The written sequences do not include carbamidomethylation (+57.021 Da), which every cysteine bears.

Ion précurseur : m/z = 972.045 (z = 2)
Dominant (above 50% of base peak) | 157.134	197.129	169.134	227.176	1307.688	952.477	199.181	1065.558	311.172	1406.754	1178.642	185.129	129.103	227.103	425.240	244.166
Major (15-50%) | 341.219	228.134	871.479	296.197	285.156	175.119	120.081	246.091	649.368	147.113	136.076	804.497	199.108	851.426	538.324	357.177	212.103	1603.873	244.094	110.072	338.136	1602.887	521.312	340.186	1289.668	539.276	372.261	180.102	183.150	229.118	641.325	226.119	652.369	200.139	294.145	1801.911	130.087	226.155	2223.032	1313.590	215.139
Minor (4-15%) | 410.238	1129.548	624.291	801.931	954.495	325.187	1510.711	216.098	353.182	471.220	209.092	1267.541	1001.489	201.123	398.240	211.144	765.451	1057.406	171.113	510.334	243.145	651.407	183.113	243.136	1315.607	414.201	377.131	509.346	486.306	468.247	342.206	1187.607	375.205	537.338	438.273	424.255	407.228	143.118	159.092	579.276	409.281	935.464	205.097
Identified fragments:
y1 +K: 147.11
y2 +P: 244.17
y3 +K: 372.26
y4 +N: 486.31
y5 +Y: 649.37
y7 +SD: 851.43
y8 +T: 952.48
y9 +L: 1065.56
y10 +L: 1178.64
y11 +E: 1307.69
y12 +V: 1406.75
y14 +PV: 1602.89
b2 +IL: 227.18
b3 +N: 341.22
b4 +P: 438.27
b5 +V: 537.34
b7 +VE: 765.45
y1-H2O: 129.10
y1-NH3: 130.09
y2-H2O: 226.16
y11-H2O: 1289.67
a2: 199.18
a5: 509.35
int PVV: 296.20
int NPV: 311.17
int LNP: 325.19
int VEL: 342.21
int NPVV: 410.24
int LNPV: 424.26
int PVVE: 425.24
int PVVEL: 538.32
int PVVELL: 651.41
immonium Y: 136.08
Proposed peptides:
- ILNPVVELLTSDYNKPK (confident, 99%)
Mods: none
Calculated mass: 1942.0775 Da
Cleavages seen: 14 of 16
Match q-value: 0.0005

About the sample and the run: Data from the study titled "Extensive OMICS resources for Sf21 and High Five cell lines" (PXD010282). Organisms in this study: Spodoptera frugiperda and Trichoplusia ni. The sample: strain: Sf21; material: cells; extract: tryptic peptides, high pH reversed-phase prefractionated; method: MaxQuant Andromeda peak list, HCD FTMS. Protein cleavage by trypsin. Note that fragments of known charge are reported as if singly charged.